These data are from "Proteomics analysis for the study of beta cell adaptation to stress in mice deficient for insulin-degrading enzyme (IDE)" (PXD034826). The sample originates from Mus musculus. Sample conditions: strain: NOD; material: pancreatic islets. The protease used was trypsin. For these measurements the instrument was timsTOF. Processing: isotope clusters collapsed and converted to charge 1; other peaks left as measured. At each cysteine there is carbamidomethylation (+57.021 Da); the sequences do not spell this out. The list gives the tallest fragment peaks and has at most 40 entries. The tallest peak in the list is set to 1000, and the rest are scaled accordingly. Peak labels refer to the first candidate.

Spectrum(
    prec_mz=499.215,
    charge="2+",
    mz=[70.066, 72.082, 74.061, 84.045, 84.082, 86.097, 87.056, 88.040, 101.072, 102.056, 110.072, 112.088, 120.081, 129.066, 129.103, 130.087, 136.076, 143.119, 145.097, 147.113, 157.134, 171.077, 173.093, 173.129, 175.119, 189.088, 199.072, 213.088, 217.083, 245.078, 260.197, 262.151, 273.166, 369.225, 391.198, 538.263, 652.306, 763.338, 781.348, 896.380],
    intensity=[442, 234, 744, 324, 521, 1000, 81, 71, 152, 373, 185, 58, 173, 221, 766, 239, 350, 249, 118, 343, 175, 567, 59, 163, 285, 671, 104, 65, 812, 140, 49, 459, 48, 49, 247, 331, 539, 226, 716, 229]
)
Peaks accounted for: y(1)+ +R 175.119, y(2)+ +S 262.151, y(3)+ +E 391.198, y(4)+ +F 538.263, y(5)+ +N 652.306, y(6)+ +E 781.348, y(7)+ +D 896.380, b(2)+ +TD 217.083, y(6)-H2O+ 763.338, b(2)-H2O+ 199.072, a(1)+ 74.061, a(2)+ 189.088, DE internal 245.078, imm E-H2O 84.045, imm N 87.056, imm D 88.040, imm E 102.056, imm R-NH3 112.088, imm F 120.081
Candidate: TDENFESR - 0.99
Modified residues: none
Elemental formula: C40H60N12O18
Monoisotopic mass: 996.4149 Da
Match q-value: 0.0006
Protein match: Protein disulfide-isomerase A3 (Pdia3, P27773)
Position in protein: 31-38
Taxon: Mus musculus
Measured neutral mass: 996.415 Da
Termini: one end was not made by the enzyme
Residues the ladder does not order: none